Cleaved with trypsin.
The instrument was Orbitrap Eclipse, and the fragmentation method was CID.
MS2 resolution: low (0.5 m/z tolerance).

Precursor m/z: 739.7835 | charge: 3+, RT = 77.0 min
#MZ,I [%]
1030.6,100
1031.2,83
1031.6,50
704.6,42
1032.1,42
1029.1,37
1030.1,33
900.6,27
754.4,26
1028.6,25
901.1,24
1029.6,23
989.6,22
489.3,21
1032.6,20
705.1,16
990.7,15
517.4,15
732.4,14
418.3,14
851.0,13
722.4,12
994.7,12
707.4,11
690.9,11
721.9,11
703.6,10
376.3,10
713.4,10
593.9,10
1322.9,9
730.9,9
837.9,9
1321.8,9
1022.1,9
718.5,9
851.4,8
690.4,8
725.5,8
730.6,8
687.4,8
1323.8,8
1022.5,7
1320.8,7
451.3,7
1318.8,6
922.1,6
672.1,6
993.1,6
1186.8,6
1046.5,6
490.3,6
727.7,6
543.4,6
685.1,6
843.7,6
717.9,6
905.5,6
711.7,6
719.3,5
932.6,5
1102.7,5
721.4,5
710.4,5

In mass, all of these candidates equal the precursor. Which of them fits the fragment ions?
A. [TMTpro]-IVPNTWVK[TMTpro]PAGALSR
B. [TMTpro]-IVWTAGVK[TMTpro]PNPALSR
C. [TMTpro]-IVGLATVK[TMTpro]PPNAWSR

Option B. Totals of matched b and y ions: 6 for A, 17 for B and 7 for C.

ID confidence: firm, 99%
Fragment annotation:
ion	m/z
y5	543.4
y7	754.4
y8	1186.8
y8++	593.9
y10++	672.1
y11++	707.4
y13++	851.0
y14++	900.6
b1	418.3
b2	517.4
b3	703.6
b6	932.6
b8++	732.4
b10++	837.9
b12++	922.1
b14++	1022.1
a2	489.3